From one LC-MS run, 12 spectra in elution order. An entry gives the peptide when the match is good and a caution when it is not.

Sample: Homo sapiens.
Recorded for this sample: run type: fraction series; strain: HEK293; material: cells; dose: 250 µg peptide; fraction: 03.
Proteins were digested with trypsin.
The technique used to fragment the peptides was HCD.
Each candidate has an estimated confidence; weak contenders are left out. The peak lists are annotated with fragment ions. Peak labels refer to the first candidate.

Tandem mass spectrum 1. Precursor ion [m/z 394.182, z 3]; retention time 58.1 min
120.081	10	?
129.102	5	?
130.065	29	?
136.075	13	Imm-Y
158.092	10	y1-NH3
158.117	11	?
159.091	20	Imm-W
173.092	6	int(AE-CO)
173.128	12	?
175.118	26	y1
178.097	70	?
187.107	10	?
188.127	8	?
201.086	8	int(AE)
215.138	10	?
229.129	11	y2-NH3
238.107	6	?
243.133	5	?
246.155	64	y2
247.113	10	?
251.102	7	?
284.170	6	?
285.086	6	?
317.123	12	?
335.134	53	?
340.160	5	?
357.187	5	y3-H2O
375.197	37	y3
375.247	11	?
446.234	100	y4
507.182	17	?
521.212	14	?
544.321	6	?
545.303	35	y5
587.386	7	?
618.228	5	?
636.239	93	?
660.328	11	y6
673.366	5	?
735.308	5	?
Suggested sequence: (+42.01)-YEWDVAEAR 0.90
Modified residues: acetylation on the N-terminus
Source protein: Elongation factor 2 (EEF2, P13639)
Taxon: Homo sapiens

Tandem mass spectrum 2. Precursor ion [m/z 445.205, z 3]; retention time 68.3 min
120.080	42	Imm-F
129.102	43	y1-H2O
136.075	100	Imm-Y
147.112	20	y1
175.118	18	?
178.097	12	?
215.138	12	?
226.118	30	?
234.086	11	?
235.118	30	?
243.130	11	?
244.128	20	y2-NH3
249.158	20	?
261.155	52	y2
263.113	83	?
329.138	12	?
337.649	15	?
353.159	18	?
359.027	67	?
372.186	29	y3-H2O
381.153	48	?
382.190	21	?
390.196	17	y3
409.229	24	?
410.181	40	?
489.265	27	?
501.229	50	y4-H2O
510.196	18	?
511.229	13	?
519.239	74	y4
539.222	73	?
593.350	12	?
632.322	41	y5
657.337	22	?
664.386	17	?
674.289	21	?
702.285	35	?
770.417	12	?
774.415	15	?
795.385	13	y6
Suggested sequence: (+42.01)-GYFEYIEENK 0.90
Modified residues: acetylation on the N-terminus
Source protein: Heterogeneous nuclear ribonucleoprotein U (HNRNPU, Q00839)
Taxon: Homo sapiens

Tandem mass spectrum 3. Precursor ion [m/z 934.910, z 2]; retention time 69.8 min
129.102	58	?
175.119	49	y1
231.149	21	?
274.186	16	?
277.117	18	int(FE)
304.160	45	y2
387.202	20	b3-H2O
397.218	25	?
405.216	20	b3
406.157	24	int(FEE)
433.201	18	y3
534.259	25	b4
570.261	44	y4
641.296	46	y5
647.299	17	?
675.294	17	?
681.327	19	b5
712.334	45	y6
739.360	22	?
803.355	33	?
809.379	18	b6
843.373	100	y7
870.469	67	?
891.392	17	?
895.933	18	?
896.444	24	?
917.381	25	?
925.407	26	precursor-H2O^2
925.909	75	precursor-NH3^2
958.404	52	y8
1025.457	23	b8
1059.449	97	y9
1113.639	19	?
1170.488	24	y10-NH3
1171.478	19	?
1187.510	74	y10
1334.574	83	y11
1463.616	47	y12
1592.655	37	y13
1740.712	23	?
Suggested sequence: KFEEFQTDMAAHEER with an M+1 precursor 0.90
Modified residues: none
Source protein: Spectrin alpha chain, non-erythrocytic 1 (SPTAN1, Q13813)
Taxon: Homo sapiens

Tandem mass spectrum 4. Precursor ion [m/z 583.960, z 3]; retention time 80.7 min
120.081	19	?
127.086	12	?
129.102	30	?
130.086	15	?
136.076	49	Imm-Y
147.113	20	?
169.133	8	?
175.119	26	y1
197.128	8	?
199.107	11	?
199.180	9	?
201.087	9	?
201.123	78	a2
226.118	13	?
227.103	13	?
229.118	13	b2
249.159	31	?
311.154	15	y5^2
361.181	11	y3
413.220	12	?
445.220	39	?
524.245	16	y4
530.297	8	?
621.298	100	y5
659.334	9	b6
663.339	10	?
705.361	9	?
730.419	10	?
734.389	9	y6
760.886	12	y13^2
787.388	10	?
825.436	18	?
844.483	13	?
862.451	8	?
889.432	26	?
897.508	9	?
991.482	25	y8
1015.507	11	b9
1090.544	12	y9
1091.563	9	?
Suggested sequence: DISTNKVEQIPYGER with an M+1 precursor 0.90
Modified residues: none
Source protein: YLP motif-containing protein 1 (YLPM1, P49750)
Taxon: Homo sapiens

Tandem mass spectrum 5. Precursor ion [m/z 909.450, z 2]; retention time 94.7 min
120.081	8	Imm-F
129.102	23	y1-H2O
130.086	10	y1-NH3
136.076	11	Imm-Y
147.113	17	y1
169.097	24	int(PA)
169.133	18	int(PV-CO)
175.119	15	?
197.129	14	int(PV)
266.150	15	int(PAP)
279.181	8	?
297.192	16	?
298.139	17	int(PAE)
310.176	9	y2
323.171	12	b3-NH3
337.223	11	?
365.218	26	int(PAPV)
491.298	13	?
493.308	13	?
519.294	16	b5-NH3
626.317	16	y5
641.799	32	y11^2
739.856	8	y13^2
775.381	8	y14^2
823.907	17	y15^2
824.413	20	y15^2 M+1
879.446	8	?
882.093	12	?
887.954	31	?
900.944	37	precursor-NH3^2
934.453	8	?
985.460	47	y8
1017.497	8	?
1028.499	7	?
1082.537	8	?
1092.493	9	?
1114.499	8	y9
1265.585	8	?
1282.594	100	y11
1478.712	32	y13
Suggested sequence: (+43.01)-KPAPVPAEPFDNTTYK 0.90; K(+43.01)PAPVPAEPFDNTTYK 0.05
Too few site-determining ions to place the modification firmly.
Modified residues: carbamylation on the N-terminus
Source protein: NADH dehydrogenase [ubiquinone] flavoprotein 3, mitochondrial (NDUFV3, P56181)
Taxon: Homo sapiens

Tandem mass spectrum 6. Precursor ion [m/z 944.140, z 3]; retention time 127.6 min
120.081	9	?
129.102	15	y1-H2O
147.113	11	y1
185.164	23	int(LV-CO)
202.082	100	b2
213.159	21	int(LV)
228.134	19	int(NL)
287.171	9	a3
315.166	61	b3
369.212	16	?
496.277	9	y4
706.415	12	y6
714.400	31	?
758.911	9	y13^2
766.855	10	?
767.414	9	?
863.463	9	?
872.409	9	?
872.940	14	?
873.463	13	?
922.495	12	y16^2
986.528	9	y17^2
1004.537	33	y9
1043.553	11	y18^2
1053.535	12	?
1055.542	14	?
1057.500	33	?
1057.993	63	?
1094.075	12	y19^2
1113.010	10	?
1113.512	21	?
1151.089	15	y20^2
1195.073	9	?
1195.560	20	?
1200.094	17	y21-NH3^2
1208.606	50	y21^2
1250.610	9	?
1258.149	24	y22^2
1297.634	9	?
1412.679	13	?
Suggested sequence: SNLVDNTNQVEVLQRDPNSPLYSVK with an M+1 precursor 0.90
Modified residues: none

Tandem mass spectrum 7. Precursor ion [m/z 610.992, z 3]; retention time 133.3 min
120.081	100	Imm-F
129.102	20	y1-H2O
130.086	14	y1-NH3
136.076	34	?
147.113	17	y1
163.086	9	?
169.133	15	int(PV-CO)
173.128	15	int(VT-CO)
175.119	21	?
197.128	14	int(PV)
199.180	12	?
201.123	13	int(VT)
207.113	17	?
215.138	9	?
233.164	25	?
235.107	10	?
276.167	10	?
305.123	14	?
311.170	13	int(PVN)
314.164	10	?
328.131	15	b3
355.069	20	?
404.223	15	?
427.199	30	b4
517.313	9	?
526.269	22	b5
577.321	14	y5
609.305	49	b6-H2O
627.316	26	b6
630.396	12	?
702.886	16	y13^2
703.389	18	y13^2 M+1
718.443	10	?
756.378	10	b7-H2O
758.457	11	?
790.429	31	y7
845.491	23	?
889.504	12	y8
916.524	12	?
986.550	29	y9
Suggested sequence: (+42.01)-PGMVVTFAPVNVTTEVK 0.99
Modified residues: acetylation on the N-terminus

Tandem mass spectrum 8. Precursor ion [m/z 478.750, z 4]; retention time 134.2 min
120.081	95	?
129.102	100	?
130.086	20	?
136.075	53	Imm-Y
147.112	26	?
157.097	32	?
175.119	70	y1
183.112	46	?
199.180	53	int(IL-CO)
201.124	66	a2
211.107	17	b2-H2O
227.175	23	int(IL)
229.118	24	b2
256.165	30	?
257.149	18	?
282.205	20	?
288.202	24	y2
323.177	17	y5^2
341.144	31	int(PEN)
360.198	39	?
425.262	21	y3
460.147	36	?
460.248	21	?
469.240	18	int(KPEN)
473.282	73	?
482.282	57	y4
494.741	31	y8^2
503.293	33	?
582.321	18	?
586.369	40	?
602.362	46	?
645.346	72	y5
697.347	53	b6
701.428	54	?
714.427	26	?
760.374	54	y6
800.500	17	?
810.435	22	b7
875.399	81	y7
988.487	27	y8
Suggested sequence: DLKPENILLDDYGHIR with an M+1 precursor 0.90
Modified residues: none
Source protein: G protein-coupled receptor kinase 5 (GRK5, P34947)
Taxon: Homo sapiens

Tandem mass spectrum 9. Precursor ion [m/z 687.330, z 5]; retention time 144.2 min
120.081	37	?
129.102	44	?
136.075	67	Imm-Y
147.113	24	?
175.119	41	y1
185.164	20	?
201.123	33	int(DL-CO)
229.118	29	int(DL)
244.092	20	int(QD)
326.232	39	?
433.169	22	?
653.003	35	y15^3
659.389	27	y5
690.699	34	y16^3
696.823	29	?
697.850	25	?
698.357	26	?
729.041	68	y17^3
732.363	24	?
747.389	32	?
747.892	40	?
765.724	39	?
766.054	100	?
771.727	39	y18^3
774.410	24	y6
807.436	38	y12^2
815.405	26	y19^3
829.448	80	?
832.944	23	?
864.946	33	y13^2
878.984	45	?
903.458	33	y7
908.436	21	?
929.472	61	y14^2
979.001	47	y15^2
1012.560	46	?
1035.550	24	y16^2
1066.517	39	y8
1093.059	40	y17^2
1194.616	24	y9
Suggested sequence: TSQNSELNNMQDLVEDYKKKYEDEINKR with an M+1 precursor 0.60; TSQN(+0.98)SELNNMQDLVEDYKKKYEDEINKR 0.05; TSQNSELN(+0.98)NMQDLVEDYKKKYEDEINKR 0.05; TSQNSELNN(+0.98)MQDLVEDYKKKYEDEINKR 0.05
Source protein: Keratin, type II cytoskeletal 2 epidermal (KRT2, P35908)
Taxon: Homo sapiens

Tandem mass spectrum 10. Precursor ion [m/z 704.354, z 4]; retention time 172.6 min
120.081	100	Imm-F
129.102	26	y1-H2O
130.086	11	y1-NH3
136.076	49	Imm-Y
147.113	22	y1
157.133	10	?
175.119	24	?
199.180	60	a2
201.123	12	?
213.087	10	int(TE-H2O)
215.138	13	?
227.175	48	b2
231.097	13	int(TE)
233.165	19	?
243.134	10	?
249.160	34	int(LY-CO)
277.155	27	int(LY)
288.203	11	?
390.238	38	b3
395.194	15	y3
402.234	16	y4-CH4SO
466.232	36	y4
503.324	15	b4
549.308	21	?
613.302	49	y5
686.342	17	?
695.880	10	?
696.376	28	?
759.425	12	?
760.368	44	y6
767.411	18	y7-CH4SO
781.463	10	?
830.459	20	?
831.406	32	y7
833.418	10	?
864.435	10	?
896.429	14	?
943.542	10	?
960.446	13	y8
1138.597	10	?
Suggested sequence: ILYLINQGEHLGTTEATEAFFAM(+15.99)TK 0.90
Modified residues: oxidation on M23
Source protein: Coatomer subunit gamma-1 (COPG1, Q9Y678)
Taxon: Homo sapiens

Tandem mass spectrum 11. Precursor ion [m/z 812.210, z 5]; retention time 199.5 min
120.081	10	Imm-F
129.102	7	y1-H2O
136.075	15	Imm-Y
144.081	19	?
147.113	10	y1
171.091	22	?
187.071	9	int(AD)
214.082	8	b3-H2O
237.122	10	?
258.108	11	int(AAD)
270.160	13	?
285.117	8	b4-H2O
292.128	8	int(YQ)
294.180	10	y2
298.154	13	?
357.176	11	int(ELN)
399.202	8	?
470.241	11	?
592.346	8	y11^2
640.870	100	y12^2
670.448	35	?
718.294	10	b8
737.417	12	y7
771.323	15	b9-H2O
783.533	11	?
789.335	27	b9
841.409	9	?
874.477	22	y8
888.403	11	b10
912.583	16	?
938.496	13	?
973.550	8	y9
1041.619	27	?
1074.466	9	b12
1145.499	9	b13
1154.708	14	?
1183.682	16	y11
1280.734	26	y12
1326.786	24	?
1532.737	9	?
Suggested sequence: SGSAADTQAVADAVTYQLGFHSIELNEPPLVHTAASLFK with an M+1 precursor 0.90
Modified residues: none
Source protein: Proteasome subunit beta type-6 (PSMB6, P28072)
Taxon: Homo sapiens

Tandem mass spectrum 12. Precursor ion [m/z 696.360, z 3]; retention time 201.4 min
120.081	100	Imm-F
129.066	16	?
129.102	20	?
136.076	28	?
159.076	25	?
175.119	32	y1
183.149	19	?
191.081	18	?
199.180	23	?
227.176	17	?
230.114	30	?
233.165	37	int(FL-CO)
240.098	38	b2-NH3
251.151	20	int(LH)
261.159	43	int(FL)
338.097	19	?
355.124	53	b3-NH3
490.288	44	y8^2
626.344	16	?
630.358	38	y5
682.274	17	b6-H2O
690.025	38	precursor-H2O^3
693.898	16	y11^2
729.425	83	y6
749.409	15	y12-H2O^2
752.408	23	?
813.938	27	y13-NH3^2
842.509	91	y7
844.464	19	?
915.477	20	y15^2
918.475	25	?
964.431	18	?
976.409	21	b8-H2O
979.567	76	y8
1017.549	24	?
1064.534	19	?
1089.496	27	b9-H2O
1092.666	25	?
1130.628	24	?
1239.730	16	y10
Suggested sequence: QQDAQEFFLHLVNLVER with an M+1 precursor 0.90
Modified residues: none
Source protein: Ubiquitin carboxyl-terminal hydrolase 13 (USP13, Q92995)
Taxon: Homo sapiens